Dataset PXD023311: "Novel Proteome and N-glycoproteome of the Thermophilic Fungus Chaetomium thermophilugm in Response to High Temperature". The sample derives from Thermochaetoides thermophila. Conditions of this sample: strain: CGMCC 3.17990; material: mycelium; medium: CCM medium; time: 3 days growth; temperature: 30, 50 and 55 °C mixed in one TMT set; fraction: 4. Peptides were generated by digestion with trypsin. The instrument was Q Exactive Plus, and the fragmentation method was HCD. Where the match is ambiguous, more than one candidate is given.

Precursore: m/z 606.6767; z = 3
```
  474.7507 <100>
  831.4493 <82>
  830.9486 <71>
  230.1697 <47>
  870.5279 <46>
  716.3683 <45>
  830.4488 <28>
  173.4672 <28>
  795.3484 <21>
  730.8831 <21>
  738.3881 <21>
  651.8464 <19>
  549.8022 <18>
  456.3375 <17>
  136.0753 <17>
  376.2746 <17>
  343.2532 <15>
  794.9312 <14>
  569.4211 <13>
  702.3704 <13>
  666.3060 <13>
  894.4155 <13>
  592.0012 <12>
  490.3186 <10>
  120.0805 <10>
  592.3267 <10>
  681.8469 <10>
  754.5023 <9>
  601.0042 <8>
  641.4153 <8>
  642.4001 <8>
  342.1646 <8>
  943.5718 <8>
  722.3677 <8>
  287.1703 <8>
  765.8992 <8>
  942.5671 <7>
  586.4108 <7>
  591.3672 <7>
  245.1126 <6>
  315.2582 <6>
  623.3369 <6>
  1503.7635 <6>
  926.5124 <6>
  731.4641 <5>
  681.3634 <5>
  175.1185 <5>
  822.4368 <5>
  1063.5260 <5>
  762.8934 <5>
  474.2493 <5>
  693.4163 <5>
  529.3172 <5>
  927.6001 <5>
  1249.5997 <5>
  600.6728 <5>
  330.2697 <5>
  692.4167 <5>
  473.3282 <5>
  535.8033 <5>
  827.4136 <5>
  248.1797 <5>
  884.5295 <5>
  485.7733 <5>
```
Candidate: (tmt)-LIIWDAYTTNK(tmt) and a sodium ion in place of a proton (+21.982 Da), position not fixed by the fragments (prob. 0.90)
Protein's organism: Chaetomium thermophilum
Peak labels: 136.0753 (immonium Y), 230.1697 (cleaved tag), 315.2582 (a1), 343.2532 (b1), 376.2746 (y1), 456.3375 (b2), 490.3186 (y2), 569.4211 (b3), 591.3672 (y3), 600.6728 (parent-H2O+++), 601.0042 (parent-NH3+++), 681.8469 (y9++), 692.4167 (y4), 738.3881 (y10++), 926.5124 (y6), 1063.5260 (y7), 1249.5997 (y8)